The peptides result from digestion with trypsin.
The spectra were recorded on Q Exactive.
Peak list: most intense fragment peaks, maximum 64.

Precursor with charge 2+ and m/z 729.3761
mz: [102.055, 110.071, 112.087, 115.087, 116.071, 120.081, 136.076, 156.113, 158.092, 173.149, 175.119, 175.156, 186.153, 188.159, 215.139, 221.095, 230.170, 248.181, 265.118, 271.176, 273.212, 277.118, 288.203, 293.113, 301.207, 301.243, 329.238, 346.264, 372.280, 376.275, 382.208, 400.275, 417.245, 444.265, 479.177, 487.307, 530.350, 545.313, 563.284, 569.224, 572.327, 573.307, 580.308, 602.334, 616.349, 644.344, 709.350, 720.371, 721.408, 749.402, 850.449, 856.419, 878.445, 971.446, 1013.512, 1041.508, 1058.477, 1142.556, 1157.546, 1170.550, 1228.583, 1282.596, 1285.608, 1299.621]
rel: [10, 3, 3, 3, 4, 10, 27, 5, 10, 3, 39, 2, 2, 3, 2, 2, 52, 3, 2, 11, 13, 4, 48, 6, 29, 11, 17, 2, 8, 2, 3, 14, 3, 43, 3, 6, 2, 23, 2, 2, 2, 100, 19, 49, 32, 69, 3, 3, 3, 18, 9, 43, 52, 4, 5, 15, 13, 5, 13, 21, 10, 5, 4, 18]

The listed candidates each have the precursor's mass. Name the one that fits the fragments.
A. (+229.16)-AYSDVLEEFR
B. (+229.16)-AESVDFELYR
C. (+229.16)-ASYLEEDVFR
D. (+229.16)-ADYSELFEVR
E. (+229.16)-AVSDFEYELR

Option E, (+229.16)-AVSDFEYELR. Match counts for b and y ions: 3 for A, 6 for B, 3 for C, 3 for D and 17 for E.

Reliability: high
Marked peaks: {"immonium E": 102.055, "immonium R-NH3": 112.087, "immonium F": 120.081, "immonium Y": 136.076, "y1-NH3": 158.092, "y1": 175.119, "whole tag": 230.170, "int EY-CO": 265.118, "y2-NH3": 271.176, "a1": 273.212, "int FE": 277.118, "y2": 288.203, "int EY": 293.113, "b1": 301.207, "a2": 372.280, "b2": 400.275, "y3": 417.245, "int SDFE": 479.177, "b3": 487.307, "y4-NH3": 563.284, "int FEYE": 569.224, "y4": 580.308, "b4": 602.334, "y5": 709.350, "precursor-H2O++": 720.371, "a5": 721.408, "b5": 749.402, "a6": 850.449, "y6": 856.419, "b6": 878.445, "y7": 971.446, "a7": 1013.512, "b7": 1041.508, "y8": 1058.477, "a8": 1142.556, "y9": 1157.546, "b8": 1170.550}